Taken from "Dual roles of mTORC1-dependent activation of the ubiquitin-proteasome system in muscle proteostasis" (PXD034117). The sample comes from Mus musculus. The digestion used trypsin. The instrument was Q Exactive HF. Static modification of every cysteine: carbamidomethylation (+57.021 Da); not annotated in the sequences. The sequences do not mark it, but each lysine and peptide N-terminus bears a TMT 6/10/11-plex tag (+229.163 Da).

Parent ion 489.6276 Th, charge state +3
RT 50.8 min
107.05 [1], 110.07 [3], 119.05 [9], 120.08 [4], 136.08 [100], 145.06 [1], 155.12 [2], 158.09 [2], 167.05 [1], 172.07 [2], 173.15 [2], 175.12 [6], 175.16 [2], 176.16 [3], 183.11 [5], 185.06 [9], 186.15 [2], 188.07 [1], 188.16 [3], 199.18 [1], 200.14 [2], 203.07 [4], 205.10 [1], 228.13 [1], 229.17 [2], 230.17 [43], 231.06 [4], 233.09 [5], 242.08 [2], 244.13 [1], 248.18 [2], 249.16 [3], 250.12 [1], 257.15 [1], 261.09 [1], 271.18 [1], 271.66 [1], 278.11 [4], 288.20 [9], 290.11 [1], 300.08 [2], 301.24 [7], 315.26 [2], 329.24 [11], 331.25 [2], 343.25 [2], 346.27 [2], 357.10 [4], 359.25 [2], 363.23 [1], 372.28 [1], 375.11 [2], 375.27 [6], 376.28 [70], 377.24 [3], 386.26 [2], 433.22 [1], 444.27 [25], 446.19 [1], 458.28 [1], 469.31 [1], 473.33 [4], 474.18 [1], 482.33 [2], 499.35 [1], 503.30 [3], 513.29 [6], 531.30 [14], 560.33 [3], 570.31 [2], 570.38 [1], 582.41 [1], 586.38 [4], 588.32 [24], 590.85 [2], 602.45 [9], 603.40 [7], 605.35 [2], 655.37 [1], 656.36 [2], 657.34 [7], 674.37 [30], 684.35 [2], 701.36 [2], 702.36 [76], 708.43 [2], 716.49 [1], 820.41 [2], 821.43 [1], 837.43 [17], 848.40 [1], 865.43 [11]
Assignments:
y1 +K 376.28
y3 +IL 602.45
b1 +V 329.24
b2 +D 444.27
b3 +S 531.30
b4 +G 588.32
b5 +N 702.36
b6 +Y 865.43
y1-NH3 359.25
b3-H2O 513.29
b4-H2O 570.31
b5-H2O 684.35
b6-NH3 848.40
a1 301.24
a3 503.30
a4 560.33
a5 674.37
a6 837.43
internal SG 145.06
internal GN 172.07
internal DS-H2O 185.06
internal DS 203.07
internal NY-CO 250.12
internal NY 278.11
immonium Y 136.08
cleaved tag 230.17
Peptide: VDSGNYILK [99%]
Chemical formula: C61[13C]8H113N13[15N]2O19; Calculated monoisotopic mass: 1465.8546 Da; Precursor error: +4.3 ppm; Explained intensity: 75%; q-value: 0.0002; Observed mass: 1465.861 Da